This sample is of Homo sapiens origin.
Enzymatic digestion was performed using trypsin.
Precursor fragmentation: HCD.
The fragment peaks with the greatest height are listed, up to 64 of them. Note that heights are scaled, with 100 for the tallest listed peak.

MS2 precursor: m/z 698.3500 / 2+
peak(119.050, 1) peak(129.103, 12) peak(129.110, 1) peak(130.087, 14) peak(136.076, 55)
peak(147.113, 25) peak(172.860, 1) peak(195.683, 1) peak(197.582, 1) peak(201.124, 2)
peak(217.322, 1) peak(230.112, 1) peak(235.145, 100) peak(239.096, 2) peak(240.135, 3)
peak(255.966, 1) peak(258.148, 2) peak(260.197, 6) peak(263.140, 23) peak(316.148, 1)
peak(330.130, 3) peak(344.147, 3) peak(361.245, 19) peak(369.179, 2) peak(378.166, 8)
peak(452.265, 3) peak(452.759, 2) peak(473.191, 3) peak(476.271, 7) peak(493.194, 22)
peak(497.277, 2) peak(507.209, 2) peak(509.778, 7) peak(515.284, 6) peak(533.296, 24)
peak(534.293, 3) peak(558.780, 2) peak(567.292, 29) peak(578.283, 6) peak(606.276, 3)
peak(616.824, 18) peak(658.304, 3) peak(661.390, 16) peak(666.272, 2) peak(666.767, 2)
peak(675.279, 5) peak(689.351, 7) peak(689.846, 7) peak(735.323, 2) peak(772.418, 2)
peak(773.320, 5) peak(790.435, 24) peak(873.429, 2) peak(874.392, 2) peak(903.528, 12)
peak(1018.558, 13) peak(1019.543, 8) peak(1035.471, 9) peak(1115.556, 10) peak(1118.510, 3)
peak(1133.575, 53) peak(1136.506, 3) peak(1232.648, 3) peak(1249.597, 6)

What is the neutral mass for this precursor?
1394.685 Da = 2 × (m/z − 1.00728).

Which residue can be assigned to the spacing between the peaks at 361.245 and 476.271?
Peak-to-peak difference 115.026; matches asparagine (N) with deamidation, residue mass 115.027.

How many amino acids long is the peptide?
Length: 12 residues.

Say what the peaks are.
{"y1-H2O": 129.103, "y1-NH3": 130.087, "Imm-Y": 136.076, "y1": 147.113, "a2": 235.145, "int(EK-H2O)": 240.135, "int(EK)": 258.148, "y2": 260.197, "b2": 263.140, "int(VDD)": 330.130, "int(DDI)": 344.147, "y3": 361.245, "b3": 378.166, "y8²⁺": 452.265, "int(DDIE)": 473.191, "y4": 476.271, "b4": 493.194, "y9²⁺": 509.778, "y5-H2O": 515.284, "y5": 533.296, "y10-NH3²⁺": 558.780, "y10²⁺": 567.292, "a5": 578.283, "b5": 606.276, "y11²⁺": 616.824, "y6": 661.390, "precursor-H2O²⁺": 689.351, "precursor-NH3²⁺": 689.846, "b6": 735.323, "y7-H2O": 772.418, "y7": 790.435, "y8": 903.528, "y9": 1018.558, "b9": 1035.471, "y10-H2O": 1115.556, "b10-H2O": 1118.510, "y10": 1133.575, "b10": 1136.506, "y11": 1232.648, "b11": 1249.597}

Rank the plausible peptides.
  YVDDIEKGN[Deamidated]TIK (0.90)

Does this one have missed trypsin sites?
1 missed, following K7.